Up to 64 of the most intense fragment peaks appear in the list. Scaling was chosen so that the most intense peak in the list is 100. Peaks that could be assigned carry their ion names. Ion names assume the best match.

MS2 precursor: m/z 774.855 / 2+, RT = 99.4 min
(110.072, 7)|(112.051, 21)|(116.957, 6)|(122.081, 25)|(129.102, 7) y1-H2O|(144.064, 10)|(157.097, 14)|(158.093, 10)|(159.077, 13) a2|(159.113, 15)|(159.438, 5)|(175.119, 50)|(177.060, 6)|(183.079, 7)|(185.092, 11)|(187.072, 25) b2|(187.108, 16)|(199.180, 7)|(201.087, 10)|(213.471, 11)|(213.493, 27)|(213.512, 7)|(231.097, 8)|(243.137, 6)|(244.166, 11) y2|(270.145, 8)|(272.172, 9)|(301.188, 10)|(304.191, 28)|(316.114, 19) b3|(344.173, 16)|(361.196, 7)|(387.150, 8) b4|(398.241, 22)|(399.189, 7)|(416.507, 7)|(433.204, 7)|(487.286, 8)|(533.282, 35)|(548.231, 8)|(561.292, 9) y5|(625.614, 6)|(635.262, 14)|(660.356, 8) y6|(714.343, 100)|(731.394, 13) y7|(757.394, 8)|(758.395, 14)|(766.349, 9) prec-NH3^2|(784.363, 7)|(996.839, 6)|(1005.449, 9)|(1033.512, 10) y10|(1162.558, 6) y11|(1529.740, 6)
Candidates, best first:
- DAEAESQSAVSETPK, probability 99%
Modifications: none | Theoretical neutral mass: 1547.6951 Da | Bonds covered: 8 of 14 | Protein: Formin-2 (FMN2, A0A8I3W8D6) | Location: 633-647 | Taxon: Callithrix jacchus | Order not fixed by the main ion series: D1-A2, S6-S8, S11-T13, P14-K15

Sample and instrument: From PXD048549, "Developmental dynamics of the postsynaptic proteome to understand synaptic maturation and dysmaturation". The study's record names Callithrix jacchus and Mus musculus. Conditions of this sample: health: normal; time: adult; extract: postsynaptic density fraction. Digestion protease: trypsin. Measured on Q Exactive HF-X (HCD).